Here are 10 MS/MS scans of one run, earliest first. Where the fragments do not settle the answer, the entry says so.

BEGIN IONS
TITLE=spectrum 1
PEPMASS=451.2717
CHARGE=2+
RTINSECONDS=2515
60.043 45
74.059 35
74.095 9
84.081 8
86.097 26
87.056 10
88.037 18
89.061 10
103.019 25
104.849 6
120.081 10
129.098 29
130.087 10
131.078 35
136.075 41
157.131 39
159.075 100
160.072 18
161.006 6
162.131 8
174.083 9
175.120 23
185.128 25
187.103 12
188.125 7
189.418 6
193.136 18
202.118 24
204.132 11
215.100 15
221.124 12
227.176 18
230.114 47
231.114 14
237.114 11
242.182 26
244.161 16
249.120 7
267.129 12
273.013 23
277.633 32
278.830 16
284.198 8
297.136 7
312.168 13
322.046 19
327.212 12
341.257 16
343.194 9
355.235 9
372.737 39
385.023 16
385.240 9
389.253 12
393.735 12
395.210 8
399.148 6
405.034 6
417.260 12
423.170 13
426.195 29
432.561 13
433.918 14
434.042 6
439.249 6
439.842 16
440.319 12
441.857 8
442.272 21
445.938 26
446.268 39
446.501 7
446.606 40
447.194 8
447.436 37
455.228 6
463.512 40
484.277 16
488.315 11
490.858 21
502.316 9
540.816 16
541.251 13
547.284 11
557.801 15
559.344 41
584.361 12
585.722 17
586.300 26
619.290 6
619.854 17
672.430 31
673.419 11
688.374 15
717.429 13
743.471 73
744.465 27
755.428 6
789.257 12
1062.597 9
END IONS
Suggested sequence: SAALAVLEK (strong)
Modifications: none
Monoisotopic mass: 900.5280 Da
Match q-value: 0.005
Order not shown by the fragments: S1-A2, V6-E8
Fragment ions:
- a(1), 60.04
- imm K-NH3, 84.08
- imm L/I, 86.10
- y(1)-NH3, 130.09
- b(2), 159.08
- a(3), 202.12
- b(3), 230.11
- LAV internal, 284.20
- b(4), 343.19
- ALAV internal, 355.24
- parent-H2O 2+, 442.27
- y(4), 488.32
- y(5), 559.34
- y(6), 672.43
- y(7), 743.47
- b(8), 755.43

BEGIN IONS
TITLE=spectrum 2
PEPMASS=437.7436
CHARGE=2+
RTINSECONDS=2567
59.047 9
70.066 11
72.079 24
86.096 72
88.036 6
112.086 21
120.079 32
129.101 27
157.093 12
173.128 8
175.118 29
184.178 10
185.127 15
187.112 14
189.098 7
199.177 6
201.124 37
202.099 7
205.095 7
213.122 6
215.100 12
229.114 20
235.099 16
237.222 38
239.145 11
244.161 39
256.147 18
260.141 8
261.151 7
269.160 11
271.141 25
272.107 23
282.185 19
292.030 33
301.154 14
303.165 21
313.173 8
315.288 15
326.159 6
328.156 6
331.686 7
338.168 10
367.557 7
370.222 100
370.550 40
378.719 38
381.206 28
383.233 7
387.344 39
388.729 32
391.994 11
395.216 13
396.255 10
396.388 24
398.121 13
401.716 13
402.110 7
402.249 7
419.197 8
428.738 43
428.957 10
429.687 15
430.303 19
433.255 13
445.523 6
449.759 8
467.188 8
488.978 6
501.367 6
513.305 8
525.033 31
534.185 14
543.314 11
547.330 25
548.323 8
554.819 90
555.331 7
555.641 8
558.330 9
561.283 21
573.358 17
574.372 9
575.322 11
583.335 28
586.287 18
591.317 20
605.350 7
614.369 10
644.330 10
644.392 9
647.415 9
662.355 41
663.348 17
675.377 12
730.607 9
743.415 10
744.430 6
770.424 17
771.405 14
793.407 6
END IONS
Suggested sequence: no confident match

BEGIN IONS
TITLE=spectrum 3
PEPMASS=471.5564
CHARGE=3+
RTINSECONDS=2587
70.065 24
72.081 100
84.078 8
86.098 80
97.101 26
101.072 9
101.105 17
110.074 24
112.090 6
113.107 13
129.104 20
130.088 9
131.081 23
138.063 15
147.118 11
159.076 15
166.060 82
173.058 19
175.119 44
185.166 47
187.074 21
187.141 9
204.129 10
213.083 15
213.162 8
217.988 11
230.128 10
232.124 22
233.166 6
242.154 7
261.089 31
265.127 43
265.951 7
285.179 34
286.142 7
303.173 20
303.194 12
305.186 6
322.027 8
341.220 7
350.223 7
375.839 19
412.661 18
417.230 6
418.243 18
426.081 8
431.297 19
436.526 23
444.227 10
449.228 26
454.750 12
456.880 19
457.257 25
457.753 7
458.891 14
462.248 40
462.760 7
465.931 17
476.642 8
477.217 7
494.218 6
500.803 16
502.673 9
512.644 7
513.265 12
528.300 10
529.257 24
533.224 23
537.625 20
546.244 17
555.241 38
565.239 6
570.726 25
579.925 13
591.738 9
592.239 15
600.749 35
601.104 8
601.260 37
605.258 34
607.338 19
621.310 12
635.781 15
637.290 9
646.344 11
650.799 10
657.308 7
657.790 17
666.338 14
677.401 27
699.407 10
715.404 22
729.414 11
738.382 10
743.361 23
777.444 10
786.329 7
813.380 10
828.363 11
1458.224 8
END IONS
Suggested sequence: VIAC(+57.02)VGETLEQR plus a calcium ion in place of two protons (+37.947 Da), site not determined (weak)
Fragment ions:
- imm V, 72.08
- imm L/I, 86.10
- y(1), 175.12
- a(2), 185.17
- b(2), 213.16
- y(2), 303.17
- b(4), 444.23
- y(9) 2+, 565.24
- y(10)-H2O 2+, 591.74
- y(10)-NH3 2+, 592.24
- y(10) 2+, 600.75
- y(5), 646.34
- y(11) 2+, 657.31

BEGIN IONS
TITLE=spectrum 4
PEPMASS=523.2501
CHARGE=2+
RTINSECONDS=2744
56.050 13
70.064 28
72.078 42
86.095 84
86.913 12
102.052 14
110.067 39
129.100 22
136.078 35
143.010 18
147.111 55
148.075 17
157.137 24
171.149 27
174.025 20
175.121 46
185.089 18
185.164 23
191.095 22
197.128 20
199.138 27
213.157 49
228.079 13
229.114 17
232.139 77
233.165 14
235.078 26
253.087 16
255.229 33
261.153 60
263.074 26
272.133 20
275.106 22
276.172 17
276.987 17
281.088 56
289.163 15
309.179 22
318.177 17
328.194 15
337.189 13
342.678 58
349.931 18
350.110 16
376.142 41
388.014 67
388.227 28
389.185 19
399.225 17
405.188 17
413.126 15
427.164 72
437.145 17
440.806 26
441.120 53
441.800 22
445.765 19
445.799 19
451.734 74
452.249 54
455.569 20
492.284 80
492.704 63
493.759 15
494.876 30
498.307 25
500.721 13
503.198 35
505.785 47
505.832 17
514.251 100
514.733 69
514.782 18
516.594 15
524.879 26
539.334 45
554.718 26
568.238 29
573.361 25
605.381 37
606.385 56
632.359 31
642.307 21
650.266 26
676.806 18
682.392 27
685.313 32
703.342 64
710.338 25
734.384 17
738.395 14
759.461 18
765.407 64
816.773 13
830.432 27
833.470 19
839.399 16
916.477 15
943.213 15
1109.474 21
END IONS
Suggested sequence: (+27.99)-DHC(+57.02)IFLGR (strong)
Modifications: formylation on the N-terminus and carbamidomethylation on C3
Monoisotopic mass: 1044.4811 Da
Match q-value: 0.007
Order not shown by the fragments: F5-L6
Fragment ions:
- imm L/I, 86.10
- y(1), 175.12
- y(2), 232.14
- b(2)-H2O, 263.07
- b(2), 281.09
- y(3)-NH3, 328.19
- a(3), 413.13
- b(3), 441.12
- y(7) 2+, 451.73
- y(4), 492.28
- parent-H2O 2+, 514.25
- parent-NH3 2+, 514.73
- y(5), 605.38
- y(6), 765.41

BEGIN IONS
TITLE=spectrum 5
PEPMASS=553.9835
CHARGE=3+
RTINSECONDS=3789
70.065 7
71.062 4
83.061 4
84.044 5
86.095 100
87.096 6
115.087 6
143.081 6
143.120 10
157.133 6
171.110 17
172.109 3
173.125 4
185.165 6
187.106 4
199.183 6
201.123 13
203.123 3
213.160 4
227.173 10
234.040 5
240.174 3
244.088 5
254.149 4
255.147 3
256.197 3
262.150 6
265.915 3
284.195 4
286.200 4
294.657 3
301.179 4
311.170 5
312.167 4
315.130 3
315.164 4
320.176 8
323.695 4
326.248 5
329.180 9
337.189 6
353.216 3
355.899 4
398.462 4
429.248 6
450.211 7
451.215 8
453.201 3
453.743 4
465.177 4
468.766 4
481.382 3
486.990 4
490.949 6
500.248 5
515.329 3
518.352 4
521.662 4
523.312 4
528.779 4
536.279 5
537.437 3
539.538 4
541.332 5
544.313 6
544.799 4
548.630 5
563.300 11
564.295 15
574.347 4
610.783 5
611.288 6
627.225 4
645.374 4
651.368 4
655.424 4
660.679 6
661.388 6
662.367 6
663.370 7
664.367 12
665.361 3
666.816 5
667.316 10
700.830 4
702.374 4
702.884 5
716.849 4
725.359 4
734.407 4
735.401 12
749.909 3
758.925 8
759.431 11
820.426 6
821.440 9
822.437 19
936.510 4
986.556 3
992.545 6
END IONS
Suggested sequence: not identified

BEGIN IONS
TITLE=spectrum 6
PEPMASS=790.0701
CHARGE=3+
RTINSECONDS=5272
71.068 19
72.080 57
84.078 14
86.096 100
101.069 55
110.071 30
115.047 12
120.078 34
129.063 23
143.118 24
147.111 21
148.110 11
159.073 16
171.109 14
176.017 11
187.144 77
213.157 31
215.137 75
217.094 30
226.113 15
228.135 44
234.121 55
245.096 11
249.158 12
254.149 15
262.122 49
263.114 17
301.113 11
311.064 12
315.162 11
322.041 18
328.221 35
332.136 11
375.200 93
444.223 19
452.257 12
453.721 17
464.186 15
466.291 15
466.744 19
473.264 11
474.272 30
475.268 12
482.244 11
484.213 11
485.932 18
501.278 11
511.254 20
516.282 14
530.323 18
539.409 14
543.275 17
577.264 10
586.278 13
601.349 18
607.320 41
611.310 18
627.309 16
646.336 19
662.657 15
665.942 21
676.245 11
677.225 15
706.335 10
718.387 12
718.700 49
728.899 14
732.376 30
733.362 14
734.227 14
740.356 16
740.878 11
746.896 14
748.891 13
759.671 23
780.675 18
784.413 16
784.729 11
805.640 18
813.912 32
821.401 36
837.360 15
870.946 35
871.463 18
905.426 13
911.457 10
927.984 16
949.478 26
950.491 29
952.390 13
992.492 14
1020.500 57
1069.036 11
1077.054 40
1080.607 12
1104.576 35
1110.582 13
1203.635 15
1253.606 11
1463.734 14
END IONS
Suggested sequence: TLLGENLYPLVDQLEHENAAK selected as M+1 (weak); or TLLGEN(+0.98)LYPLVDQLEHENAAK (very weak)
The 1 Da shift has two readings: isotope or deamidation.
Fragment ions (best match):
- imm V, 72.08
- imm L/I, 86.10
- imm Q, 101.07
- imm H, 110.07
- y(1), 147.11
- a(2), 187.14
- b(2), 215.14
- GEN internal, 301.11
- b(3), 328.22
- y(9)-H2O 2+, 511.25
- b(6)-NH3, 611.31
- y(11) 2+, 627.31
- y(13) 2+, 732.38
- y(14) 2+, 813.91
- y(8), 911.46
- y(18) 2+, 1020.50
- y(19) 2+, 1077.05
- y(11), 1253.61
- y(13), 1463.73

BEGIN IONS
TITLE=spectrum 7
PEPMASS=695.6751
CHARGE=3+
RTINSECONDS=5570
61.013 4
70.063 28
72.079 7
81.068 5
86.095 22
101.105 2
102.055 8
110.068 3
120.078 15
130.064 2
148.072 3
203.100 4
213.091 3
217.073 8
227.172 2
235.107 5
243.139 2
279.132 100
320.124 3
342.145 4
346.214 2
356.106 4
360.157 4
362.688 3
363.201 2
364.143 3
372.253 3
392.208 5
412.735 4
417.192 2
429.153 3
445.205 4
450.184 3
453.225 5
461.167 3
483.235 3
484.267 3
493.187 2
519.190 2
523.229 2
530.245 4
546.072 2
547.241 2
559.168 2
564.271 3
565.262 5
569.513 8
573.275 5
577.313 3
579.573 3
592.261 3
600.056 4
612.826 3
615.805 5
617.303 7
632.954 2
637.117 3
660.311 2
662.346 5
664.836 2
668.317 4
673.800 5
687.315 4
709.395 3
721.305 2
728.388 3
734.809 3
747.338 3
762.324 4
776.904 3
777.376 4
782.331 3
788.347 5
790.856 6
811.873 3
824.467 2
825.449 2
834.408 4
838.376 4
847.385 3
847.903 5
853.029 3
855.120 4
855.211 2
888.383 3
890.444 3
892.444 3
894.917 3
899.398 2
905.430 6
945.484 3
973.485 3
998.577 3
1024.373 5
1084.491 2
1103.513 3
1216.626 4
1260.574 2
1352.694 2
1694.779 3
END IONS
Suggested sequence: FDTEVELAYFNHGGILPY (weak)
Fragment ions:
- imm P, 70.06
- imm V, 72.08
- imm L/I, 86.10
- imm E, 102.06
- imm F, 120.08
- a(2), 235.11
- y(2), 279.13
- b(3), 364.14
- b(4), 493.19
- b(5), 592.26
- b(6), 721.31
- b(14)-NH3 2+, 782.33
- b(14) 2+, 790.86
- b(15)-H2O 2+, 838.38
- b(15) 2+, 847.39
- b(16)-H2O 2+, 894.92
- b(8), 905.43

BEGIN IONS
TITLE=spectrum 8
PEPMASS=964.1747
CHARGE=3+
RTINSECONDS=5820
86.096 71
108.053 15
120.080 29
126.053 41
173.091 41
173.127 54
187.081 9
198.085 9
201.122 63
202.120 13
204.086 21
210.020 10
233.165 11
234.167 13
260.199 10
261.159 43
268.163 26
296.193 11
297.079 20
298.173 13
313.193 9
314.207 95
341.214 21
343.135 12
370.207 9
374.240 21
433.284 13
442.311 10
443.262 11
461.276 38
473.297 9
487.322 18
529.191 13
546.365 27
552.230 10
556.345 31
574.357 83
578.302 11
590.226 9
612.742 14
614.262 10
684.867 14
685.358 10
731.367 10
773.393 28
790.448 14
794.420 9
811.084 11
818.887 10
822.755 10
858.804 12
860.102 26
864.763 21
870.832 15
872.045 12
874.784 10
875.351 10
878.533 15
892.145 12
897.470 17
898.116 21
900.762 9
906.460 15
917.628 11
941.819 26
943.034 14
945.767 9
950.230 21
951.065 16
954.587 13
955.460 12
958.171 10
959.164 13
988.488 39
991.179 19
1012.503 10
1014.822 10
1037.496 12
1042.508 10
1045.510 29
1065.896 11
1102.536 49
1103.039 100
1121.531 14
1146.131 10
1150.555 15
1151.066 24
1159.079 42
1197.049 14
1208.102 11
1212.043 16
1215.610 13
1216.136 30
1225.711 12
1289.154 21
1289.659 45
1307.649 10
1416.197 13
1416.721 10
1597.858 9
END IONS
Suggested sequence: SIIFLINNGGYSIEAE(+14.02)IHDGPYNVIK (very weak); or SIIFLINNGGYSIEAEIHD(+14.02)GPYNVIK (very weak)
These differ only in where the modification sits.
Fragment ions (best match):
- imm L/I, 86.10
- imm F, 120.08
- a(2), 173.13
- b(2), 201.12
- y(2), 260.20
- b(3)-H2O, 296.19
- b(3), 314.21
- NNGG internal, 343.14
- a(4), 433.28
- b(4)-H2O, 443.26
- b(4), 461.28
- a(5), 546.37
- b(5)-H2O, 556.35
- b(5), 574.36
- y(10) 2+, 578.30
- y(12) 2+, 685.36
- y(7), 790.45
- y(24) 3+, 897.47
- parent-H2O 3+, 958.17
- y(18) 2+, 988.49
- b(19)-NH3 2+, 1042.51
- y(19) 2+, 1045.51
- y(20) 2+, 1102.54
- y(20) 2+ 13C, 1103.04
- y(21)-NH3 2+, 1150.56
- y(21)-NH3 2+ 13C, 1151.07
- y(21) 2+, 1159.08
- y(22) 2+, 1215.61
- y(23) 2+, 1289.15
- y(23) 2+ 13C, 1289.66
- b(24)-NH3 2+, 1307.65

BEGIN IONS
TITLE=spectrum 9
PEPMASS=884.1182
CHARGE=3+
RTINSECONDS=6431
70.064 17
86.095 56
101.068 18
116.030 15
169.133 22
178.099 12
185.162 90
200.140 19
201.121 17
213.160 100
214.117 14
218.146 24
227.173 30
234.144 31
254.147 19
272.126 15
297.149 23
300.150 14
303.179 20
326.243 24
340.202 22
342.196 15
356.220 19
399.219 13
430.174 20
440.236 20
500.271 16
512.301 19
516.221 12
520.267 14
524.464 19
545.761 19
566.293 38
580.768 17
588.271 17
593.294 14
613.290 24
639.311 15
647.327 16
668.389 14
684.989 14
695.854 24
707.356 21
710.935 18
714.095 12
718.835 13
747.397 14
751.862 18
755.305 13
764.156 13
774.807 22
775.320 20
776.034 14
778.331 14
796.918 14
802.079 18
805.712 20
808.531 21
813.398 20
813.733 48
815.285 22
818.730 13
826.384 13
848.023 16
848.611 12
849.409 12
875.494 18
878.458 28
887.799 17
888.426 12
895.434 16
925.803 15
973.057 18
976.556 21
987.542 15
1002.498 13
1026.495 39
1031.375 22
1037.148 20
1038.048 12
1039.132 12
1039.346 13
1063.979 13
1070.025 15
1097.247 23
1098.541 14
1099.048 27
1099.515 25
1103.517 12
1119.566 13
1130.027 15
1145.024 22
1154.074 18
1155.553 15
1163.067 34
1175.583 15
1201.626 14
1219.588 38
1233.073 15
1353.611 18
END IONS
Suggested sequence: VILEGSPESPLDFIQVQIANVESK + a calcium ion in place of two protons (+37.947 Da) (site open) (very weak)
Fragment ions:
- imm P, 70.06
- imm L/I, 86.10
- a(2), 185.16
- b(2), 213.16
- y(2), 234.14
- b(3), 326.24
- ILE internal, 356.22
- b(5), 512.30
- y(6), 647.33
- y(22) 3+, 813.40
- y(22) 3+ 13C, 813.73
- y(9), 987.54
- y(18) 2+, 1026.50
- y(19) 2+, 1070.03
- y(20) 2+, 1098.54
- y(20) 2+ 13C, 1099.05
- y(21) 2+, 1163.07
- y(22) 2+, 1219.59

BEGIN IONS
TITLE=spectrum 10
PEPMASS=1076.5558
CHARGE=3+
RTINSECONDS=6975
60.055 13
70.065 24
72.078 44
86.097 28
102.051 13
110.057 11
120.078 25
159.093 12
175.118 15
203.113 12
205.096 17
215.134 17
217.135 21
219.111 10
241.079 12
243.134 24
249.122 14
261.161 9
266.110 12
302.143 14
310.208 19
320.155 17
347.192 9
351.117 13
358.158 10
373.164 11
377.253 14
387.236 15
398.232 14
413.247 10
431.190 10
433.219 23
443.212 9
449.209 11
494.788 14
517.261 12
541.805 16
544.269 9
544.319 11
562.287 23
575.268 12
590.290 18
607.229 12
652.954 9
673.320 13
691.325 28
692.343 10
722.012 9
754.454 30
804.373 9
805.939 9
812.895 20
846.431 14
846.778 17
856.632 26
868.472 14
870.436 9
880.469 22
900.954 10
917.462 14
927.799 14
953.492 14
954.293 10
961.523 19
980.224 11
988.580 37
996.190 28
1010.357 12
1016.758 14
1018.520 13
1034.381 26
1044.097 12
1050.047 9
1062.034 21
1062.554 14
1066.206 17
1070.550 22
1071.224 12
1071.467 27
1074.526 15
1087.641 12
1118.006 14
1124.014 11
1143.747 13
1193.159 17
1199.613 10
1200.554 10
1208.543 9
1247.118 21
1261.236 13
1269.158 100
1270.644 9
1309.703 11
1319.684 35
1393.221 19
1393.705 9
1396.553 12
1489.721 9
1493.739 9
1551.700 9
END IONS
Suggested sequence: LEEAFTPFGISDWNSLFWVPHPGGAAILR (strong)
Modifications: none
Monoisotopic mass: 3226.6240 Da
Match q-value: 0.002
Order not shown by the fragments: L1-E2, E3-A4, P7-I10, D12-W18, P20-H21, P22-L28
Fragment ions:
- imm P, 70.07
- imm V, 72.08
- imm L/I, 86.10
- imm F, 120.08
- imm W, 159.09
- y(1), 175.12
- b(2), 243.13
- b(4), 443.21
- y(10) 2+, 494.79
- y(11) 2+, 544.32
- a(5), 562.29
- b(5), 590.29
- b(6)-H2O, 673.32
- b(6), 691.33
- y(8), 754.45
- y(10), 988.58
- y(18) 2+, 1018.52
- y(19) 2+, 1062.03
- parent-H2O 3+, 1070.55
- y(11), 1087.64
- y(23) 2+, 1269.16
- y(24) 2+, 1319.68
- y(25) 2+, 1393.22

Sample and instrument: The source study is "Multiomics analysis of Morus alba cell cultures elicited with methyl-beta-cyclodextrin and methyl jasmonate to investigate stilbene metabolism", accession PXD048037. The sample was prepared from Morus alba. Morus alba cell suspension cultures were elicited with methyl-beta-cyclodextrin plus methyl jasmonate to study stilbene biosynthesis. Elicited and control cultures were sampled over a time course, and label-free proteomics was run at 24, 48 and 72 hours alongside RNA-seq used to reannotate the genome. The protein sample was treated with trypsin for digestion. MS2 spectra: CID, acquired on 6550 iFunnel Q-TOF LC/MS.